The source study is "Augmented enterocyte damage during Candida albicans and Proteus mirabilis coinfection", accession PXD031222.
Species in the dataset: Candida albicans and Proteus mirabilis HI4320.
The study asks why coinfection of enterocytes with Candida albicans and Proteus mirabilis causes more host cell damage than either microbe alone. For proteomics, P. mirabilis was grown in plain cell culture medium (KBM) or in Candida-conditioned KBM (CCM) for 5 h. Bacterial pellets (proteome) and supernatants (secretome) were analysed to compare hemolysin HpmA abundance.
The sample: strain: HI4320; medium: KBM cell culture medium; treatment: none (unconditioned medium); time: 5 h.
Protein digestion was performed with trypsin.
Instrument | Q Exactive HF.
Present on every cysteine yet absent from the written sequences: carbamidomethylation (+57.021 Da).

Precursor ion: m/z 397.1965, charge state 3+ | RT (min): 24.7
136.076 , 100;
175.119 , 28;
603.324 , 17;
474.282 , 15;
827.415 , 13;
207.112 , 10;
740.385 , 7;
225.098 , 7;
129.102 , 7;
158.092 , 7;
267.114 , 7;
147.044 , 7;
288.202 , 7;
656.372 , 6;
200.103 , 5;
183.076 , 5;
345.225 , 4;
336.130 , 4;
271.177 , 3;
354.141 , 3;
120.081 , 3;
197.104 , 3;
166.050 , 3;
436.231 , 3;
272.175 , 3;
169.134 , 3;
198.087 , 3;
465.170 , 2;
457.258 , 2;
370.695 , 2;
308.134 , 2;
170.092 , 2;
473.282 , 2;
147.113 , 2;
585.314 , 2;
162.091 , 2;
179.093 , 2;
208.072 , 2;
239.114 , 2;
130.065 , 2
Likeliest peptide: YAQSHEWIR
How sure: high, 99%
Could also be: -
Matched intensity: 77%; Protein match: Glycine cleavage system H protein (gcvH, B4F0N8); Protein positions: 10-18; Measured neutral mass: 1188.568 Da; Residues whose order the peaks leave open: Y1-Q3
Annotated peaks: 136.076 = imm Y, 158.092 = y1-NH3, 175.119 = y1, 197.104 = internal SH-CO, 200.103 = internal AQ, 207.112 = a2, 225.098 = internal SH, 271.177 = y2-NH3, 288.202 = y2, 336.130 = internal SHE-H2O, 354.141 = internal SHE, 370.695 = y5²⁺, 457.258 = y3-NH3, 474.282 = y3, 585.314 = y4-H2O, 603.324 = y4, 740.385 = y5, 827.415 = y6